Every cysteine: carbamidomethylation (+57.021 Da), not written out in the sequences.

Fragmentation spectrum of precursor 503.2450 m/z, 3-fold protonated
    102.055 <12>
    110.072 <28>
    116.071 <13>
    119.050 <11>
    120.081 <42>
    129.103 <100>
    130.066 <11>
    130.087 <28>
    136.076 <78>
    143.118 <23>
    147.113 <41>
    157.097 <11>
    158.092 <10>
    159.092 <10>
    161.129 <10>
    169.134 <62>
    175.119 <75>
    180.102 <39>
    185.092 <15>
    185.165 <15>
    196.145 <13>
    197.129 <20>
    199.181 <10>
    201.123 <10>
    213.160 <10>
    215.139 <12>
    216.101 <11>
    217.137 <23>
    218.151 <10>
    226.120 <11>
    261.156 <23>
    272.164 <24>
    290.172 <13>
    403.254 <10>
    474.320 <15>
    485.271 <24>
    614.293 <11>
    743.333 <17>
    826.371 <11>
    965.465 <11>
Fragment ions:
y1: 147.113
y2: 218.151
y1-H2O: 129.103
y1-NH3: 130.087
y2-NH3: 201.123
b2-H2O: 185.092
F immonium: 120.081
Y immonium: 136.076
Hits:
1. TTARYFSSSSAMAK [0.20]
2. LMPSNGDEE[+14.0157]FAKR [0.15]
3. LMPSNGDE[+14.0157]EFAKR [0.15]
4. LMPSNGD[+14.0157]EEFAKR [0.05]
5. none of these [0.45]

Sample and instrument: The sample was sourced from Neurospora crassa. Proteolysis was carried out with trypsin. Instrument = Q Exactive.